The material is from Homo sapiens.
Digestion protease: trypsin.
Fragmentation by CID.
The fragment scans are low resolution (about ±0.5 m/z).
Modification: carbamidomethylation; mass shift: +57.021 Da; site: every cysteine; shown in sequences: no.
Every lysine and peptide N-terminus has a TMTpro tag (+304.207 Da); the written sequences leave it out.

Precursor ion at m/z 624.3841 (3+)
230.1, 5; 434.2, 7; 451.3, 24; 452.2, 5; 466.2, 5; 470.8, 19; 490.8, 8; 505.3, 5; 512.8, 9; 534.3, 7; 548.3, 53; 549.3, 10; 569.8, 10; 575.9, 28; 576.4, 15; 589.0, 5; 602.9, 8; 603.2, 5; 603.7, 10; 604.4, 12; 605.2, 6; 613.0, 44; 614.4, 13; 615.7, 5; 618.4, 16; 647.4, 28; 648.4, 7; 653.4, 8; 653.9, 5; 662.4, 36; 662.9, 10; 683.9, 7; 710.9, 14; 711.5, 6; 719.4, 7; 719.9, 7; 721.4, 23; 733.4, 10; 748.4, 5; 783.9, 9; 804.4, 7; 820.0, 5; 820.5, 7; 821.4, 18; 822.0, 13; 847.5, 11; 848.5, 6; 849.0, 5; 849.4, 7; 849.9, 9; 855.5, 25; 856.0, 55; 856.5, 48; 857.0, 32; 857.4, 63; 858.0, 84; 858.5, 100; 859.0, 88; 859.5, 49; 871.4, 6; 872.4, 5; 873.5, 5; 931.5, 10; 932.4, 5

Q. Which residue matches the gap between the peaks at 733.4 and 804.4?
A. Measured gap 71.0 versus residue mass 71.0: a match to alanine (A).

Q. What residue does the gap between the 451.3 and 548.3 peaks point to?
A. That is a gap of 97.0, so it matches proline (P) (residue mass 97.1).

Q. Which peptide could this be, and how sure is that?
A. EAVEASKPK
Reliability: near certain, 99%

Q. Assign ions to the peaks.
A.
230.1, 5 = unknown; 434.2, 7 = unknown; 451.3, 24 = y1; 452.2, 5 = y1 M+1; 466.2, 5 = unknown; 470.8, 19 = unknown; 490.8, 8 = unknown; 505.3, 5 = b2; 512.8, 9 = unknown; 534.3, 7 = y4²⁺; 548.3, 53 = y2; 549.3, 10 = y2 M+1; 569.8, 10 = y5²⁺; 575.9, 28 = unknown; 576.4, 15 = a3; 589.0, 5 = unknown; 602.9, 8 = unknown; 603.2, 5 = unknown; 603.7, 10 = unknown; 604.4, 12 = b3; 605.2, 6 = b3 M+1; 613.0, 44 = unknown; 614.4, 13 = unknown; 615.7, 5 = unknown; 618.4, 16 = prec-H2O³⁺; 647.4, 28 = unknown; 648.4, 7 = unknown; 653.4, 8 = unknown; 653.9, 5 = unknown; 662.4, 36 = b7²⁺; 662.9, 10 = unknown; 683.9, 7 = y7²⁺; 710.9, 14 = unknown; 711.5, 6 = unknown; 719.4, 7 = y8²⁺; 719.9, 7 = unknown; 721.4, 23 = unknown; 733.4, 10 = b4; 748.4, 5 = unknown; 783.9, 9 = unknown; 804.4, 7 = b5; 820.0, 5 = unknown; 820.5, 7 = unknown; 821.4, 18 = unknown; 822.0, 13 = unknown; 847.5, 11 = unknown; 848.5, 6 = unknown; 849.0, 5 = unknown; 849.4, 7 = unknown; 849.9, 9 = unknown; 855.5, 25 = unknown; 856.0, 55 = unknown; 856.5, 48 = unknown; 857.0, 32 = unknown; 857.4, 63 = unknown; 858.0, 84 = unknown; 858.5, 100 = unknown; 859.0, 88 = unknown; 859.5, 49 = unknown; 871.4, 6 = unknown; 872.4, 5 = unknown; 873.5, 5 = unknown; 931.5, 10 = unknown; 932.4, 5 = unknown

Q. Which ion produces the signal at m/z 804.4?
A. m/z 804.4 represents b5, namely the first 5 residues (EAVEA), charge 1+.

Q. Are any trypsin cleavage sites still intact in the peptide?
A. None.

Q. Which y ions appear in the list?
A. y1, y2, y4, y5, y7 and y8.

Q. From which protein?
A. U3 small nucleolar RNA-associated protein 14 homolog A (UTP14A, Q9BVJ6), residues 614 to 622 (not unique: other genes encoding it, 1).